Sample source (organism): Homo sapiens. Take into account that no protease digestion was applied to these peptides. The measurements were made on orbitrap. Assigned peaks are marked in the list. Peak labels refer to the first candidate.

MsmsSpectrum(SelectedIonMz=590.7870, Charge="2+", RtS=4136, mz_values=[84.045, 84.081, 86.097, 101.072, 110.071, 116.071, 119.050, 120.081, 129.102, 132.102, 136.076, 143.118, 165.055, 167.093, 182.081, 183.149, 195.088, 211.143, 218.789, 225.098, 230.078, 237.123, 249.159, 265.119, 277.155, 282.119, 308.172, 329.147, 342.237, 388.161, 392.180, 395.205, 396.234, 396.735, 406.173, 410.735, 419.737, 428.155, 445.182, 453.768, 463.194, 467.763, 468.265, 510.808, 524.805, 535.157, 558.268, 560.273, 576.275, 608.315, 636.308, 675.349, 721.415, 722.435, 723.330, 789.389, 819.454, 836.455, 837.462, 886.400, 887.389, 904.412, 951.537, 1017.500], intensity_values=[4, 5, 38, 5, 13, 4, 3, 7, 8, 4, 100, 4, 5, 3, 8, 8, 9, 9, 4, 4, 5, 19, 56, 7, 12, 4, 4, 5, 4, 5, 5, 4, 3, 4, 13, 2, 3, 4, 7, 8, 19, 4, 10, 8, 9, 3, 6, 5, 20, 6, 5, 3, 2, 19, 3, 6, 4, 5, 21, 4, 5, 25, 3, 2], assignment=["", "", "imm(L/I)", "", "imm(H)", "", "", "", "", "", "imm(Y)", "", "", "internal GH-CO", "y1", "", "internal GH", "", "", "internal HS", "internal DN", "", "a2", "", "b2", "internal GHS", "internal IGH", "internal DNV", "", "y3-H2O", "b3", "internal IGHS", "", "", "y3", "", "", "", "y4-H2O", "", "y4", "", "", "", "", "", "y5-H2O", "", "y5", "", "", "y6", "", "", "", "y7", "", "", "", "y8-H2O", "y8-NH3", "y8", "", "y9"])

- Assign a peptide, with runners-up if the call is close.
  {"YLDNVIGHSY": "99%"}

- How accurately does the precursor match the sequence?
  That is an error of +2.9 ppm, since the calculated m/z is 590.7853.

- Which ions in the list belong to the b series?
  b2 and b3.

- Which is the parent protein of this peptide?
  tRNA (adenine(58)-N(1))-methyltransferase non-catalytic subunit TRM6 (TRMT6, Q9UJA5), residues 53 to 62.

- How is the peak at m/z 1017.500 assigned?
  m/z 1017.500 is identified as y9, representing the last 9 residues (LDNVIGHSY), charge 1+.